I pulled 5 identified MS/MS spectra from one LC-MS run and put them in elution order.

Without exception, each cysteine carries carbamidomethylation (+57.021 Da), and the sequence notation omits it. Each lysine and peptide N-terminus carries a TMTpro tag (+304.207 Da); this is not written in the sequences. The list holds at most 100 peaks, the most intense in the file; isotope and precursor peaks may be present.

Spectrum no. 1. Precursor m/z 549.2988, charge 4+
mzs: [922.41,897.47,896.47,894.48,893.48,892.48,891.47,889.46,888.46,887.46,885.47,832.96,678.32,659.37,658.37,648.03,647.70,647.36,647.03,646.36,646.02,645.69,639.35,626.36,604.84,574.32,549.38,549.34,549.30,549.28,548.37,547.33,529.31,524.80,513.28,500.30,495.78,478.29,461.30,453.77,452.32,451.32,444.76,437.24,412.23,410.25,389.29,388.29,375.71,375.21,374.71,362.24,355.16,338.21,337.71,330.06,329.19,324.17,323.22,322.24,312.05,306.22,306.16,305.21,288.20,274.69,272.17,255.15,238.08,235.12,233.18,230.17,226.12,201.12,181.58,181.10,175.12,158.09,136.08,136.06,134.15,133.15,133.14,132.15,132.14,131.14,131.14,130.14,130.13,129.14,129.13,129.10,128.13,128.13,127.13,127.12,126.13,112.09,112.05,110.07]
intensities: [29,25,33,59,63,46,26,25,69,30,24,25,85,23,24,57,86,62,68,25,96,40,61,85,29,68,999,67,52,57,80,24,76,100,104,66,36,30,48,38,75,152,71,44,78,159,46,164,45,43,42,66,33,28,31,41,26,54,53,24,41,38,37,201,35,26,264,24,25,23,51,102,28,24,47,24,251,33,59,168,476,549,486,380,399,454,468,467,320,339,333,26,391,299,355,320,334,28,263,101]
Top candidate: GPDSKDS[Phospho]PKDR
Confidence in the match: 99%
Labelled peaks:
112.09 immonium R-17
126.13 tag reporter
127.12 tag reporter
127.13 tag reporter
128.13 tag reporter
128.13 tag reporter
129.13 tag reporter
129.14 tag reporter
130.13 tag reporter
130.14 tag reporter
131.14 tag reporter
131.14 tag reporter
132.14 tag reporter
132.15 tag reporter
133.14 tag reporter
133.15 tag reporter
134.15 tag reporter
158.09 y1-17
175.12 y1
305.21 whole tag
306.22 whole tag isotope
362.24 b1
410.25 y4^2
444.76 y5-98^2
524.80 precursor-98^4
547.33 b5^2
549.30 precursor^4
574.32 b3
604.84 b6^2
639.35 b7-98^2

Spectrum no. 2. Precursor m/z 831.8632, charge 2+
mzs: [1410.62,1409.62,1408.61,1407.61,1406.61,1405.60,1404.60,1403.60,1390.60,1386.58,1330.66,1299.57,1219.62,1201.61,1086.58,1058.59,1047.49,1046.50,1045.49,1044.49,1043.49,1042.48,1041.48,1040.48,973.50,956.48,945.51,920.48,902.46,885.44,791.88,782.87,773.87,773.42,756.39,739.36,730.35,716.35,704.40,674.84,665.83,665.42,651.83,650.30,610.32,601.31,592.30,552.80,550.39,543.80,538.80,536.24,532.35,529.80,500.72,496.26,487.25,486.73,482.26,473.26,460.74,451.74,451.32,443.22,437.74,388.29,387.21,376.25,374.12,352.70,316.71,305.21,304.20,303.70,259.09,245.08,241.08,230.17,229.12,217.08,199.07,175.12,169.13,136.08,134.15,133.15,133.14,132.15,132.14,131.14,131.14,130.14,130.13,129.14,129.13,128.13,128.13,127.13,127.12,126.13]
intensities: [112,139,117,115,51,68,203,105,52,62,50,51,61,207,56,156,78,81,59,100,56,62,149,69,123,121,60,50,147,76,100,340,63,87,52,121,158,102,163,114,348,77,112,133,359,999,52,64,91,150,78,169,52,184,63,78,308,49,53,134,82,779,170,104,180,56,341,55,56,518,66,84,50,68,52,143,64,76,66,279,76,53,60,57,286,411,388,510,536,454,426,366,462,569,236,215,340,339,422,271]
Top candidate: ARGDS[Phospho]EALDEES
Confidence in the match: 99%
Labelled peaks:
126.13 tag reporter
127.12 tag reporter
127.13 tag reporter
128.13 tag reporter
128.13 tag reporter
129.13 tag reporter
129.14 tag reporter
130.13 tag reporter
130.14 tag reporter
131.14 tag reporter
131.14 tag reporter
132.14 tag reporter
132.15 tag reporter
133.14 tag reporter
133.15 tag reporter
134.15 tag reporter
217.08 y2-18
229.12 internal LD
241.08 internal EE-18
245.08 internal DE
259.09 internal EE
305.21 whole tag
374.12 internal DEE
376.25 b1
451.74 b6-98^2
487.25 b7-98^2
500.72 b6^2
532.35 b2
536.24 b7^2
543.80 b8-98^2
601.31 b9-98^2
650.30 b9^2
665.83 b10-98^2
704.40 b4
730.35 b11-98^2
773.42 b5-98
782.87 precursor-98^2
902.46 b6-98
973.50 b7-98
1086.58 b8-98
1201.61 b9-98
1330.66 b10-98

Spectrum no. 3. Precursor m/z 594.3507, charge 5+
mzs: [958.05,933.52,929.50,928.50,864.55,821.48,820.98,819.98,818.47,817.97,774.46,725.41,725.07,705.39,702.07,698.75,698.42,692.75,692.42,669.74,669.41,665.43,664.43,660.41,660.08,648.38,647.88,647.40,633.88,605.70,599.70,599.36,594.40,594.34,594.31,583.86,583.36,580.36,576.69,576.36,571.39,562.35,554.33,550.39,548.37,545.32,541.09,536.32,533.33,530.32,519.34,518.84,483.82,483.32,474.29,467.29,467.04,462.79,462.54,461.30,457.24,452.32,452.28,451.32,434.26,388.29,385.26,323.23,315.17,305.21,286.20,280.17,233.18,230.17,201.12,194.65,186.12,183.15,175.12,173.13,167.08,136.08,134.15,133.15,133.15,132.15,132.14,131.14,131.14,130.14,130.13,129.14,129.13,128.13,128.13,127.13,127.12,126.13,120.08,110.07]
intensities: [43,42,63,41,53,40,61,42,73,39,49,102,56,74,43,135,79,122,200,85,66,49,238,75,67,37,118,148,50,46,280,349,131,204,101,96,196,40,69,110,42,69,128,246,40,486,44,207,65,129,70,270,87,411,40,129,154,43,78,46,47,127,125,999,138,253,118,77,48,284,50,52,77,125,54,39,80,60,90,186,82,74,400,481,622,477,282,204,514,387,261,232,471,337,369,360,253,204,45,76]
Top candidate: EVKAEEKS[Phospho]PISINVK
Confidence in the match: 98%
Labelled peaks:
126.13 tag reporter
127.12 tag reporter
127.13 tag reporter
128.13 tag reporter
128.13 tag reporter
129.13 tag reporter
129.14 tag reporter
130.13 tag reporter
130.14 tag reporter
131.14 tag reporter
131.14 tag reporter
132.14 tag reporter
132.15 tag reporter
133.15 tag reporter
133.15 tag reporter
134.15 tag reporter
305.21 whole tag
315.17 internal SIN
434.26 b1
451.32 y1
452.32 y1 isotope
483.32 b3^2
483.82 b3^2 isotope
518.84 b4^2
519.34 b4^2 isotope
533.33 b2
550.39 y2
576.36 b7^3
576.69 b7^3 isotope
583.36 b5^2
583.86 b5^2 isotope
647.40 y3-17
647.88 b6^2
648.38 b6^2 isotope
664.43 y3
665.43 y3 isotope
702.07 b10^3
864.55 y5

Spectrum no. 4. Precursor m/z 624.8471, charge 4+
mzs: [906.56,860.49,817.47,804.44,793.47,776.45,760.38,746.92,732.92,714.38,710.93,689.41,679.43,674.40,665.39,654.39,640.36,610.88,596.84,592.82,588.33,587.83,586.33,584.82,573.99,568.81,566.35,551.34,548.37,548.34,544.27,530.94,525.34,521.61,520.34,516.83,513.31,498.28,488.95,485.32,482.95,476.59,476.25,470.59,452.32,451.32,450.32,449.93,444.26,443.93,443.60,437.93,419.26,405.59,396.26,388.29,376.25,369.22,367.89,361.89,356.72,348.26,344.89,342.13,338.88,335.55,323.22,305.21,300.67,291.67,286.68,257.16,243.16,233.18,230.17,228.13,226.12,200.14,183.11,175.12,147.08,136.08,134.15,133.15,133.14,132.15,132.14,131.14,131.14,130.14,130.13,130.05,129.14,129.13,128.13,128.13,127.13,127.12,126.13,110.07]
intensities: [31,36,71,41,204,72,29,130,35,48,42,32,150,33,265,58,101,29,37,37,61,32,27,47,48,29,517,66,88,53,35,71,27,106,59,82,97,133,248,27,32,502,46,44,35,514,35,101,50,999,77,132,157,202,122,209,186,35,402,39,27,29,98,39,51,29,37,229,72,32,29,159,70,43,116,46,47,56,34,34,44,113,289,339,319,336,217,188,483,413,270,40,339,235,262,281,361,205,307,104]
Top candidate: AHSKS[Phospho]LDYLNLDK
Confidence in the match: 85%
Also possible: AHS[Phospho]KSLDYLNLDK - 15%
Same sequence; the site is what is uncertain.
Labelled peaks, assuming the first:
110.07 immonium H
126.13 tag reporter
127.12 tag reporter
127.13 tag reporter
128.13 tag reporter
128.13 tag reporter
129.13 tag reporter
129.14 tag reporter
130.13 tag reporter
130.14 tag reporter
131.14 tag reporter
131.14 tag reporter
132.14 tag reporter
132.15 tag reporter
133.14 tag reporter
133.15 tag reporter
134.15 tag reporter
136.08 immonium Y
200.14 internal LN-28
228.13 internal LN
257.16 b2^2
291.67 b3-18^2
300.67 b3^2
305.21 whole tag
344.89 b4^3
348.26 a1
376.25 b1
451.32 y1
452.32 y1 isotope
476.59 b7^3
485.32 a2
513.31 b2
516.83 b4^2
520.34 internal SK
530.94 b8^3
548.34 y2-18
551.34 b5-98^2
566.35 y2
640.36 y8-18^2
665.39 b7-98^2
679.43 y3
714.38 b7^2
746.92 b8-98^2
776.45 y4-17
793.47 y4
860.49 b10-98^2
906.56 y5

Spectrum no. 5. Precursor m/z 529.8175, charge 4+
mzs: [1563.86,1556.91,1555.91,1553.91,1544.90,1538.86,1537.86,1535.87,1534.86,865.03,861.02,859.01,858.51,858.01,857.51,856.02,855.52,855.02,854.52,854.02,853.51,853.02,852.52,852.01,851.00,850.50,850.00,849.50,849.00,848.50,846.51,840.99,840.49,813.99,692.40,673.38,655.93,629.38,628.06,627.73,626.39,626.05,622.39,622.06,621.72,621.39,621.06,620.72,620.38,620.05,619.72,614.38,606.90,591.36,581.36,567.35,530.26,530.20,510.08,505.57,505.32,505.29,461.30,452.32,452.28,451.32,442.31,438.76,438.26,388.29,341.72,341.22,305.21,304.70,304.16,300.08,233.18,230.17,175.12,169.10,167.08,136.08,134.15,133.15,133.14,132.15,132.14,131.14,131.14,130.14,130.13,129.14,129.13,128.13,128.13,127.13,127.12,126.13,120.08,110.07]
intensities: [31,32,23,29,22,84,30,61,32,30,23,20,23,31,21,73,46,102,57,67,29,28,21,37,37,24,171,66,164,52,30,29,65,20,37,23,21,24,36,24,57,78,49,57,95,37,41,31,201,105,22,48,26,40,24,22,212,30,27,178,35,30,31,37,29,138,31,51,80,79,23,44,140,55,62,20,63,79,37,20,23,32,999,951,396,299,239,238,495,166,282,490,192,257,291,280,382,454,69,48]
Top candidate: FRTPS[Phospho]FLKK
Confidence in the match: 90%
Labelled peaks:
120.08 immonium F
126.13 tag reporter
127.12 tag reporter
127.13 tag reporter
128.13 tag reporter
128.13 tag reporter
129.13 tag reporter
129.14 tag reporter
130.13 tag reporter
130.14 tag reporter
131.14 tag reporter
131.14 tag reporter
132.14 tag reporter
132.15 tag reporter
133.14 tag reporter
133.15 tag reporter
134.15 tag reporter
304.70 b2^2
305.21 whole tag
438.26 b5-98^2
438.76 b5-98^2 isotope
442.31 y2^2
451.32 y1
452.28 b1
452.32 y1 isotope
505.32 precursor-98^4
591.36 b2-17
606.90 y5-98^2
692.40 b3-17

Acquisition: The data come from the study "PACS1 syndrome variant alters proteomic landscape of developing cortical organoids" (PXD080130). Sample source (organism): Homo sapiens. Sample conditions: material: cortical organoids. Cleavage enzyme: trypsin. Acquisition details: instrument Orbitrap Fusion Lumos, fragmentation HCD.